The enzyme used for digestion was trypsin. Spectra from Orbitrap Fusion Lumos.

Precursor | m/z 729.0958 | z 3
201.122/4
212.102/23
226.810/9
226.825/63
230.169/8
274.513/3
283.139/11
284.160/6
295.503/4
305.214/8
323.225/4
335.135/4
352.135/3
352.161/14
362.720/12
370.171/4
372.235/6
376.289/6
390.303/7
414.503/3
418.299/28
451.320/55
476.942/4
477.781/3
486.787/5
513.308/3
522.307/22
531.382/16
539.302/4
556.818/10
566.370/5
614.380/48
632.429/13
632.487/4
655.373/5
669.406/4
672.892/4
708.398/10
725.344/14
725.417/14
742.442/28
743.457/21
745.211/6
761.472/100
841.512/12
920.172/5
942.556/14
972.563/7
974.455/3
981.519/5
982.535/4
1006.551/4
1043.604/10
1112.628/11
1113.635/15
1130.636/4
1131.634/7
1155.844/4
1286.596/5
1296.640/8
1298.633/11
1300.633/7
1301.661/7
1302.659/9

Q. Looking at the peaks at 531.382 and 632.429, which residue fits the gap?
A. The two peaks differ by 101.047; this matches threonine (T), residue mass 101.048.

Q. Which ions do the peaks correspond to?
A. y1 (451.320), y2 (614.380), y3 (742.442), y4 (841.512), y5 (942.556), b1 (418.299), b2 (531.382), b3 (632.429), b4 (761.472), b6 (972.563), b7 (1043.604), b8 (1130.636), y3-NH3 (725.417), y9-H2O++ (655.373), b4-H2O (743.457), b8-H2O (1112.628), a1 (390.303), int(SI) (201.122), int(PN) (212.102), int(PNA) (283.139), int(PNAS) (370.171), intact tag (305.214)

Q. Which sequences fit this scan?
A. (tmtpro)-ILTEPNASITVQYK(tmtpro) (near certain, 99%)

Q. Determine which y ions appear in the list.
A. y1, y2, y3, y4 and y5.

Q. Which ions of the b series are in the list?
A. b1, b2, b3, b4, b6, b7 and b8.

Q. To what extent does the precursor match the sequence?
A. Error +0.2 ppm vs. calculated m/z 729.0956.

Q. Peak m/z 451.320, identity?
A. What appears at m/z 451.320 is y1, namely the last residue (K), charge 1+.